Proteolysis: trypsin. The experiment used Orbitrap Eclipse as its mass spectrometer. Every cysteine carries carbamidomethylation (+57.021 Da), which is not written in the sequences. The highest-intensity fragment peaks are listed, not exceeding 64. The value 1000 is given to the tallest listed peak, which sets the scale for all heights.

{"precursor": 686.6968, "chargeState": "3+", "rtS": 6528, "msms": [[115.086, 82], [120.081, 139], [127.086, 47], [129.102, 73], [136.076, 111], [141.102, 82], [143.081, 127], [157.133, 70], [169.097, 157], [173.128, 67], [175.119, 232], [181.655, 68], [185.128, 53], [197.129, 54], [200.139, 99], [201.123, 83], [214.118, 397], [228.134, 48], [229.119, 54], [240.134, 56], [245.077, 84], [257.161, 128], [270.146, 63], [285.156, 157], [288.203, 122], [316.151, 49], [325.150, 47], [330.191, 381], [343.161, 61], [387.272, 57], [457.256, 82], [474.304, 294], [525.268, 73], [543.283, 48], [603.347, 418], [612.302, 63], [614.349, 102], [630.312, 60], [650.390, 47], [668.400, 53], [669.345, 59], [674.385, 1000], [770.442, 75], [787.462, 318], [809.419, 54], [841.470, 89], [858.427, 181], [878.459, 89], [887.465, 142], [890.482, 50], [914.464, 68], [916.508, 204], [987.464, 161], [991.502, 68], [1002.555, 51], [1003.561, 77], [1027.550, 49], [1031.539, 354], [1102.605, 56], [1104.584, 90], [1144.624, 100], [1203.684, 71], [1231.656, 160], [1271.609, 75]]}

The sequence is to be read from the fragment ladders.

The precursor has m/z 686.6968 and charge 3+, which gives a neutral mass of 2057.069 Da.

y ladder, read from the C-terminal end, beginning with water plus a proton (19.018):
y1 175.119: +156.101 = R
y2 288.203: +113.084 = L/I
y3 387.272: +99.069 = V
y4 474.304: +87.032 = S
y5 603.347: +129.043 = E
y6 674.385: +71.038 = A
y7 787.462: +113.077 = L/I
y8 916.508: +129.046 = E
y9 1031.539: +115.031 = D
y10 1144.624: +113.085 = L/I
y11 1231.656: +87.032 = S
From the last y ion to the intact peptide (MH+): 826.42 = an unread stretch

b ladder (N-terminus first), start = proton (1.007):
b2 143.081: +142.074 = a gap consistent with A + A
b3 214.118: +71.037 = A
b4 285.156: +71.038 = A
b(n) 914.464: +629.308 = an unread stretch
b(n) 1027.550: +113.086 = L/I
b(n) 1271.609: +244.059 = tentatively D + E, order unknown

The complement of y 1231.656 lies 542.27 from b 285.156: an unread stretch

Result: <142.074>AA<542.27>SLDELAESVLR, incomplete where a mass is shown. L = Leu or Ile.

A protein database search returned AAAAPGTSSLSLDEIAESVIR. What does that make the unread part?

Gap 142.074 -> AA (142.074)
Gap 542.27 -> PGTSSL (542.270)
Peptide mass: 2057.064 Da (calculated).

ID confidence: almost certain
Fragment ions:
a2	115.086
int(AP-CO)	141.102
b2	143.081
int(IA-CO)	157.133
int(AP)	169.097
int(SL-CO)	173.128
y1	175.119
int(IA)	185.128
int(SL)	201.123
b3	214.118
int(LD)	229.119
int(AAP)	240.134
int(DE)	245.077
a4	257.161
b4	285.156
y2	288.203
int(SLD)	316.151
int(PGTS)	343.161
y3	387.272
y4	474.304
y5	603.347
y6	674.385
y7-NH3	770.442
y7	787.462
b10-H2O	809.419
y17-H2O(2+)	878.459
y17(2+)	887.465
b11	914.464
y8	916.508
b12	1027.550
y9	1031.539
y10	1144.624
y11	1231.656
b14	1271.609